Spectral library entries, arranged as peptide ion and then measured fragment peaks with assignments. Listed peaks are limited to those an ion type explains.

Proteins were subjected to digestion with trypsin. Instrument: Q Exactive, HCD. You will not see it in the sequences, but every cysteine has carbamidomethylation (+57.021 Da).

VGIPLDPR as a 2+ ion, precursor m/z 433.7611
70.066 (194) <immonium P>
72.082 (156) <immonium V>
86.098 (999) <immonium L/I>
129.103 (107) <a2>
157.098 (100) <b2>
175.120 (58) <y1>
270.183 (31) <b3>
272.173 (899) <y2>
299.173 (198) <y5^2>
326.173 (230) <internal PLD>
500.286 (30) <y4>
597.339 (251) <y5>
Estimated probability: 0.95

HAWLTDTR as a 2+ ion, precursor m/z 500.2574
74.061 (47) <immonium T>
86.097 (433) <immonium L/I>
110.072 (762) <immonium H>
175.120 (110) <y1>
181.109 (296) <a2>
209.104 (879) <b2>
258.125 (34) <internal AW>
276.168 (999) <y2>
377.174 (115) <b3-H2O>
395.184 (113) <b3>
491.251 (99) <precursor-H2O^2>
492.247 (36) <y4>
508.271 (52) <b4>
605.328 (132) <y5>
706.337 (75) <b6-H2O>
724.346 (161) <b6>
791.409 (484) <y6>
862.447 (277) <y7>
Estimated probability: 0.99

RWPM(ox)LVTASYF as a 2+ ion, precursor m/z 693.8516
120.082 (372) <immonium F>
136.077 (999) <immonium Y>
159.093 (78) <immonium W>
166.087 (231) <y1>
329.151 (263) <y2>
441.739 (74) <b7-H2O^2>
450.744 (155) <b7^2>
700.363 (120) <b5>
799.434 (235) <b6>
971.518 (133) <b8>
994.547 (121) <b9-CH4SO>
1040.540 (345) <b9-H2O>
1058.550 (299) <b9>
Estimated probability: 0.98